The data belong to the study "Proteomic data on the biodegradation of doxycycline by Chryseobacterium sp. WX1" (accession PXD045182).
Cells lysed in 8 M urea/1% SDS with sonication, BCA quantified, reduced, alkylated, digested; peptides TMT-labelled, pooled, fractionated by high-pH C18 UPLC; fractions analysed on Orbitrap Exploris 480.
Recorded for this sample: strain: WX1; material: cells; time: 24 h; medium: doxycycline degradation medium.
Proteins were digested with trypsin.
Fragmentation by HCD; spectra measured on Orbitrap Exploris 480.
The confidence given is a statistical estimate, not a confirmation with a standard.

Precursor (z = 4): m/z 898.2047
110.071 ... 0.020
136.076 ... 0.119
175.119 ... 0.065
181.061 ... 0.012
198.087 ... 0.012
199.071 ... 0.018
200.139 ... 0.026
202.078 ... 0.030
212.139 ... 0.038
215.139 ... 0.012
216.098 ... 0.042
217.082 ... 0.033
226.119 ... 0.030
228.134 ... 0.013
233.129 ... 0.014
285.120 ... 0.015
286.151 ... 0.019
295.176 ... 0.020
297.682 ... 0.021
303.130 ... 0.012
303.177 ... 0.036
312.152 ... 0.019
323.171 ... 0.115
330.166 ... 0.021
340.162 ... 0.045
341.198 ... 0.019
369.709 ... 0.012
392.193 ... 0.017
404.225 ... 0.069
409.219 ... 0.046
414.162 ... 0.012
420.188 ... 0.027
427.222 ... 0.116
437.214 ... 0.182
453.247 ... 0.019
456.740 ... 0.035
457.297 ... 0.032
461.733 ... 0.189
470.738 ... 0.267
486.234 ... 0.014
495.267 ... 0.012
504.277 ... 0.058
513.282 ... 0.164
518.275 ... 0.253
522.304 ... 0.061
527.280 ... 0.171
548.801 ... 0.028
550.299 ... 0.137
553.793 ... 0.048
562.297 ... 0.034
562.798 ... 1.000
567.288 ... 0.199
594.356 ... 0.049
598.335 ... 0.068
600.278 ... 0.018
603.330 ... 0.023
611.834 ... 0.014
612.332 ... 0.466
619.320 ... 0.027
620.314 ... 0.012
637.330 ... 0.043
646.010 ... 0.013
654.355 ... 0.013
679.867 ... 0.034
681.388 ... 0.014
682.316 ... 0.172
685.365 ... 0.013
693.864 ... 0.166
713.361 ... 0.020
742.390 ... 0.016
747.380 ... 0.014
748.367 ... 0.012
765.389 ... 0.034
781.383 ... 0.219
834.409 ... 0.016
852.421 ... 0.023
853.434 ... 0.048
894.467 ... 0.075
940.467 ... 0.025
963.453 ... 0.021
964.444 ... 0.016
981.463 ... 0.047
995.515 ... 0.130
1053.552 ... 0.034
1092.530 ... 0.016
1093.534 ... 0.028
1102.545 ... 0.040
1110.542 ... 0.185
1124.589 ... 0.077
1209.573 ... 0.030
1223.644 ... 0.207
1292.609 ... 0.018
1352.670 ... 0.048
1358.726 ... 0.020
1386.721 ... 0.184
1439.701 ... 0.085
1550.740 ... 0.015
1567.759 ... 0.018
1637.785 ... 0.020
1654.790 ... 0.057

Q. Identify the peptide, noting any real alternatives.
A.
* (tmt)-AGVHSGDSIAVYPPQNISQSEIDTLVDYTQR | very high, 99%

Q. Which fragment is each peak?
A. 562.798 b10^2; 612.332 b11^2; 470.738 b8^2; 518.275 b9-H2O^2; 781.383 y6; 567.288 y4; 461.733 b8-H2O^2; 1110.542 y9; 1386.721 b12; 437.214 int PPQN; 682.316 y5; 527.280 b9^2; 693.864 b12^2; 550.299 int PPQNI; 995.515 y8; 136.076 immonium Y; 427.222 b7^2; 323.171 int PPQ; 1439.701 y12; 1124.589 b10; 894.467 y7; 404.225 y3; 175.119 y1; 1654.790 y14; 594.356 b4; 1352.670 y11; 853.434 b7; 553.793 b10-H2O^2; 340.162 int PQN; 637.330 int PPQNIS; 216.098 int SQ; 1102.545 y19^2; 303.177 y2; 1053.552 b9; 217.082 int SE; 457.297 b3; 226.119 int PQ; 200.139 int NI-CO; 940.467 b8; 603.330 b11-H2O^2; 297.682 b4^2; 330.166 int SEI; 110.071 immonium H; 1358.726 a12; 341.198 b5^2; 312.152 int SEI-H2O; 286.151 y2-NH3; 453.247 int PQNI; 1567.759 y13; 199.071 int SE-H2O; 742.390 b13^2; 1092.530 y9-H2O; 1550.740 y13-NH3; 285.120 int SQS-H2O; 486.234 int YPPQ; 681.388 b5; 228.134 int NI; 215.139 int TL; 369.709 b6^2; 198.087 int SQ-H2O; 303.130 int SQS

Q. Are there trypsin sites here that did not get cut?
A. None were missed.

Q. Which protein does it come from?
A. Carbamoyl phosphate synthase large chain (carB, A0A411DKQ7, Chryseobacterium indologenes), residues 777 to 807.

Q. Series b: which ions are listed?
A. b3, b4, b5, b6, b7, b8, b9, b10, b11, b12 and b13.